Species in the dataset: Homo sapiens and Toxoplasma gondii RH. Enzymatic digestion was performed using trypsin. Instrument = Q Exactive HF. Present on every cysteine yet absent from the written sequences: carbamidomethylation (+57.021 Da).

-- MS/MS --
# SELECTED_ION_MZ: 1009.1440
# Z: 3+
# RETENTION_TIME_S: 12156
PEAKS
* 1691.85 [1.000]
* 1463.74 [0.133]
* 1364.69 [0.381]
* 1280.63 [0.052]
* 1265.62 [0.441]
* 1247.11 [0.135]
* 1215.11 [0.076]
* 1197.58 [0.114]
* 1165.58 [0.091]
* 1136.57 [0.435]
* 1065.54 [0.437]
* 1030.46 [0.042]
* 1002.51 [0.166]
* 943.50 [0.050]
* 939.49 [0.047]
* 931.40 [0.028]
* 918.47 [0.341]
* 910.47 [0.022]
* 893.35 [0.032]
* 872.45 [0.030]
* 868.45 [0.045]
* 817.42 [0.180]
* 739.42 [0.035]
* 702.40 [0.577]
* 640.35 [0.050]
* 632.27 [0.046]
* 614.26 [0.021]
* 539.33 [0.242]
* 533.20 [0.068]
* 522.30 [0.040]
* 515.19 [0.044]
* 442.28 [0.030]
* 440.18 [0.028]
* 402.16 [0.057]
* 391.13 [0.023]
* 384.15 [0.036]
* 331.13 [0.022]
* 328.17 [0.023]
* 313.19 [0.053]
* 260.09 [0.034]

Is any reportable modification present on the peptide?
Yes, it carries oxidation on M9.

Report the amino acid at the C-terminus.
Residue: arginine (R).

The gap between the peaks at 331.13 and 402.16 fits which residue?
It works out to 71.03, which fits alanine (A) (residue mass 71.04).

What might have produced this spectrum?
SGDAAMVNM(+15.99)EPSKPMVVEAFTDYPPLGR
Match confidence: 0.99
Alternative assignments: none found

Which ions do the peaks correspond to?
{"260.09": "b3", "313.19": "internal PSK", "328.17": "internal PMV", "331.13": "b4", "384.15": "b5-H2O", "391.13": "internal NM(+15.99)E", "402.16": "b5", "442.28": "y4", "515.19": "b6-H2O", "522.30": "y5-NH3", "533.20": "b6", "539.33": "y5", "614.26": "b7-H2O", "632.27": "b7", "640.35": "internal PSKPMV", "702.40": "y6", "817.42": "y7", "893.35": "b9", "910.47": "y16++", "918.47": "y8", "1002.51": "y18++", "1065.54": "y9", "1136.57": "y10", "1165.58": "y21-CH4SO++", "1197.58": "y21++", "1215.11": "y22-CH4SO++", "1247.11": "y22++", "1265.62": "y11", "1364.69": "y12", "1691.85": "y15"}

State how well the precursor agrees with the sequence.
The error is +2.3 ppm, given a calculated m/z of 1009.1416.